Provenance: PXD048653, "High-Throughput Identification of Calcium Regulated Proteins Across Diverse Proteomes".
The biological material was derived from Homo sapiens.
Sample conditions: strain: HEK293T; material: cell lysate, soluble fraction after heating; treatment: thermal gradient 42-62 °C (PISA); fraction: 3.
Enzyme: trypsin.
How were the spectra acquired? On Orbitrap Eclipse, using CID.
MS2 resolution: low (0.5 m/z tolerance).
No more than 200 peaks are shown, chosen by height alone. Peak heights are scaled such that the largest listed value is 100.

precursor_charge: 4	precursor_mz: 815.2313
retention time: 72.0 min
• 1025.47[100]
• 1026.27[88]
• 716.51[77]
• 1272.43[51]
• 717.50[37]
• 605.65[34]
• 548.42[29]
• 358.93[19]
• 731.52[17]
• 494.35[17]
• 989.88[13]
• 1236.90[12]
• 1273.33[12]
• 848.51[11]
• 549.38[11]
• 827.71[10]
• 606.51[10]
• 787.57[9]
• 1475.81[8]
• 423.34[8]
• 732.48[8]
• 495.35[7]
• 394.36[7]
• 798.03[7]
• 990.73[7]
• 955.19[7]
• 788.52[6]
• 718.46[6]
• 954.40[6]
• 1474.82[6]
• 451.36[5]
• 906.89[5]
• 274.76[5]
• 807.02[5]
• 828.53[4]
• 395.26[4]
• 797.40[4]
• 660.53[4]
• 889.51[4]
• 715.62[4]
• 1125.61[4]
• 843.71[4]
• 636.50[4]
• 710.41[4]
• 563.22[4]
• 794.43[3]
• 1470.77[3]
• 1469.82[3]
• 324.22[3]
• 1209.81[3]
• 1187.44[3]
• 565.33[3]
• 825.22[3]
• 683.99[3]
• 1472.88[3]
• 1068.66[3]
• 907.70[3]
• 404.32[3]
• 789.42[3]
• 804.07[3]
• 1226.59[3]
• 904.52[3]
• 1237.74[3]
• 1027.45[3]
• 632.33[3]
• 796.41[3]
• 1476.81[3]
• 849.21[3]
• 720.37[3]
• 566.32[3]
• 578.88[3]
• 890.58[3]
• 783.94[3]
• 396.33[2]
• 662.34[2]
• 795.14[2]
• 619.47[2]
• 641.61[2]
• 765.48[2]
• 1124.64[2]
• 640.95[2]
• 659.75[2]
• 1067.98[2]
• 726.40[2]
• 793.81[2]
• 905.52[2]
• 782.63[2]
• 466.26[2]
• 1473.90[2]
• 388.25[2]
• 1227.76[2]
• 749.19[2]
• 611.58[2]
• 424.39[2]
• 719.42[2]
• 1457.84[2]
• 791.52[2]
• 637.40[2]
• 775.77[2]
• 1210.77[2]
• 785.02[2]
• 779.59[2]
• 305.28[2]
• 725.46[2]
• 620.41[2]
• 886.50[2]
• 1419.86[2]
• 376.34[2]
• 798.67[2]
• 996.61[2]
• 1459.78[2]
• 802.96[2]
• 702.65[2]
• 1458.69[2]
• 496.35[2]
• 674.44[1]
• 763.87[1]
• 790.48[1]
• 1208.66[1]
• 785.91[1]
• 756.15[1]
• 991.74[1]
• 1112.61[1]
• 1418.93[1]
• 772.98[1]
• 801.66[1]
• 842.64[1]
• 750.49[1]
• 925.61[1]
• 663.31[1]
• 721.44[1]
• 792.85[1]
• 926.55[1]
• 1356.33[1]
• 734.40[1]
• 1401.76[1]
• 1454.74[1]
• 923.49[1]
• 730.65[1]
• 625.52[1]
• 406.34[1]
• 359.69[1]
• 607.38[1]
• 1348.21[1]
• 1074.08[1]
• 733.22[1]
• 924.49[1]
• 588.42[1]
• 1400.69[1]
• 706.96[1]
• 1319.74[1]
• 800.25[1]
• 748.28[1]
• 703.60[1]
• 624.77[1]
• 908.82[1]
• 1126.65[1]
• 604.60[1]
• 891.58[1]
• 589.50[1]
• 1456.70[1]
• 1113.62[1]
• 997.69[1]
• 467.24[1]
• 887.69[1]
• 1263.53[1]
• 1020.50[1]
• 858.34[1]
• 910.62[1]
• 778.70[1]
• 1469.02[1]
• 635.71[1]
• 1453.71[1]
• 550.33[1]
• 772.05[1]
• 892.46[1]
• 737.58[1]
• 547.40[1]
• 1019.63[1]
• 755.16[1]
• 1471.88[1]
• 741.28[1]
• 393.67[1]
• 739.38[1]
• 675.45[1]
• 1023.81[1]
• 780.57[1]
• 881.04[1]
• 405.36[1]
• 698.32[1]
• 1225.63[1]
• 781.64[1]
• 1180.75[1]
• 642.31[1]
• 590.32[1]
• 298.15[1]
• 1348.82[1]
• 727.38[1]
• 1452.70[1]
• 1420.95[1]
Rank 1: [TMTpro]-TPEVPPAQPK[TMTpro]PGVAAPPEVAPAPK[TMTpro]
Estimated confidence: very high
Formula: C132[13C]21H248N30[15N]6O40
Monoisotopic mass: 3256.9005 Da
Explained intensity: 40%
Bonds covered: 11 of 23
Protein match: Protein PRRC2C (PRRC2C, Q9Y520)
Taxon: Homo sapiens
Residues whose order the peaks leave open: T1-E3, P5-Q8, P9-K10, P11-A14, P16-V19
Marked peaks:
ion	m/z
y4²⁺	358.93
y1	451.36
y2	548.42
y2 isotope	549.38
y9²⁺	605.65
y3	619.47
b3	632.33
y4	716.51
y4 isotope	717.50
b4	731.52
b4 isotope	732.48
y5	787.57
b10²⁺	827.71
b14²⁺	989.88
b15²⁺	1025.47
b8	1124.64
y9	1209.81
y9 isotope	1210.77